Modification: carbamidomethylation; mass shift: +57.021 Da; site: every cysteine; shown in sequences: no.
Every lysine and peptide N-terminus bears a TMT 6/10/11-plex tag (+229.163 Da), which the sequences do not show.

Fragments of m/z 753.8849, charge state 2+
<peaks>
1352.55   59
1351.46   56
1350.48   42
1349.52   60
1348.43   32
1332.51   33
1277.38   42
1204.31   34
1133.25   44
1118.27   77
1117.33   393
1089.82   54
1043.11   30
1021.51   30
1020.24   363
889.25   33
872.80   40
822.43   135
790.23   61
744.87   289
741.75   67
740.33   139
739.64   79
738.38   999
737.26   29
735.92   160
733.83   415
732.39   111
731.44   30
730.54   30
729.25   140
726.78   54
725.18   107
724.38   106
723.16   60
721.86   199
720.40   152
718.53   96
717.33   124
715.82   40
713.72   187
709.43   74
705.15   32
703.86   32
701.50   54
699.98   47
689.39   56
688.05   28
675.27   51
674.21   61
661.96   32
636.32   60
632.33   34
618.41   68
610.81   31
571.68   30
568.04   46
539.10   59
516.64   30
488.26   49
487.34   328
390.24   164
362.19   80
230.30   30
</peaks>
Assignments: 1117.33 (y10); 390.24 (b1); 618.41 (b3); 717.33 (b4); 1332.51 (b10); 362.19 (a1); 487.34 (y4 or b2); 1020.24 (y9 or b7); 744.87 (parent-H2O++); 1118.27 (y10 13C)
Proposed peptide: CPMVTSDIAQR, 99%
PTMs: only the fixed ones | Calculated mass: 1505.7533 Da | Precursor error: +1.3 ppm | Backbone bonds with an ion: 4 of 10 | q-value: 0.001 | Protein: Zinc finger protein 644 (ZNF644, Q9H582) | Species: Homo sapiens | Order not fixed by the main ion series: P2-M3, T5-Q10

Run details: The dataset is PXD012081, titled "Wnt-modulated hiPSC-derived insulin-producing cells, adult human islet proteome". The sample was taken from Homo sapiens. Conditions of this sample: run type: fraction series; material: hiPSC-derived pancreatic endocrine cells and adult pancreatic islets (mixed in TMT pool); extract: basic pH reversed-phase peptide fraction. Protease used: trypsin. Instrument: Orbitrap Fusion, CID. Fragment tolerance: 0.5 m/z.